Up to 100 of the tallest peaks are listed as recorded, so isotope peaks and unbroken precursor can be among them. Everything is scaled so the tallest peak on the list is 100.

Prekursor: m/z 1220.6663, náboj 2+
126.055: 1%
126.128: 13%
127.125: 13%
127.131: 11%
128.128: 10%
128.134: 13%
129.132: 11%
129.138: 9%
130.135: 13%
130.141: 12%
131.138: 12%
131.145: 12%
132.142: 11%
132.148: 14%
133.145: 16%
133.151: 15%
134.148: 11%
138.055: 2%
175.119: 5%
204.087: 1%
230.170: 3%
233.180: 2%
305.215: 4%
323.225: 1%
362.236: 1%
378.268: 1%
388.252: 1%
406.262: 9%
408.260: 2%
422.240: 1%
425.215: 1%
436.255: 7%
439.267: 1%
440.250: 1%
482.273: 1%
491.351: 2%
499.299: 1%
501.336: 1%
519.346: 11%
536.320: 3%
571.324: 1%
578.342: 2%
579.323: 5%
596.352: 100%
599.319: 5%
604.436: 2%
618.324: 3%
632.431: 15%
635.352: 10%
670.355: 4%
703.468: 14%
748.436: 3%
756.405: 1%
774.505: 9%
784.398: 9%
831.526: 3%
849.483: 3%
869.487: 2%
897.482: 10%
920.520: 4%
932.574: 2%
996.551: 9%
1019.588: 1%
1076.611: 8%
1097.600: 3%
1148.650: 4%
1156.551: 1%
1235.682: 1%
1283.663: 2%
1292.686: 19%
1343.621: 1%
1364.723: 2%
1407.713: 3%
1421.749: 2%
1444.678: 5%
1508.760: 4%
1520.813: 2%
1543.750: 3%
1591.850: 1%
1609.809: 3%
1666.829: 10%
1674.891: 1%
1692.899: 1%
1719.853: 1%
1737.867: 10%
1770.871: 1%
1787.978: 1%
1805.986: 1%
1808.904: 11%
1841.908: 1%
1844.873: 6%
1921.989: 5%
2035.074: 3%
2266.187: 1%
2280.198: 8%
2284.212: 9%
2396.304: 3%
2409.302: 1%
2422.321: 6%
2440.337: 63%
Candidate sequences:
* [+304.2071]-TLLAAGTTDSEGVATLPLSYR	0.99
Elemental formula: C101[13C]7H179N25[15N]2O36; Matched intensity: 66%; Bonds covered: 18 of 20; Protein: Family with sequence similarity 171, member A2 (Fam171a2, D3ZT47); Protein's organism: Rattus norvegicus; Neutral mass: 2439.318 Da; Order not fixed by the main ion series: P17-L18, S19-Y20
Explained peaks: tag reporter 126.128, tag reporter 127.125, tag reporter 127.131, tag reporter 128.128, tag reporter 128.134, tag reporter 129.132, tag reporter 129.138, tag reporter 130.135, tag reporter 130.141, tag reporter 131.138, tag reporter 131.145, tag reporter 132.142, tag reporter 132.148, tag reporter 133.145, tag reporter 133.151, tag reporter 134.148, y1 175.119, whole tag 305.215, a1 378.268, b1 406.262, y3 425.215, a2 491.351, b2-H2O 501.336, b2 519.346, a3 604.436, y5-NH3 618.324, b3 632.431, y5 635.352, b4 703.468, y6 748.436, b5 774.505, b6 831.526, y7 849.483, y8 920.520, b7 932.574, y9 1019.588, y10 1076.611, b9 1148.650, b10 1235.682, y12 1292.686, b11 1364.723, y13 1407.713, b12 1421.749, y14 1508.760, b13 1520.813, b14 1591.850, y15 1609.809, y16 1666.829, b15-H2O 1674.891, b15 1692.899, y17-H2O 1719.853, y17 1737.867, b16-H2O 1787.978, b16 1805.986, y18 1808.904, y19 1921.989, y20 2035.074, precursor 2440.337
Likely interfering peptide: [+304.2071]-MYANLVTGEC[+57.0215]VWDPPAGVR/2 at m/z 1220.11, with y5 499.299, y6 596.352, b2 599.319, b3 670.355, b4 784.398, b5 897.482, b6 996.551, b7 1097.600, y10 1156.551, b9 1283.663

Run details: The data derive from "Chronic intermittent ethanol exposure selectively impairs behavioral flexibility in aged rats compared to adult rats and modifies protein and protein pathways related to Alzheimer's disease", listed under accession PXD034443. Sample source (organism): Rattus norvegicus. Conditions of this sample: material: hippocampus; time: young adult (8 weeks old at start); tmt mix: ethanol gavage and water gavage rats; fraction: 6. Proteolysis was carried out with trypsin. Instrument for these spectra: Q Exactive HF.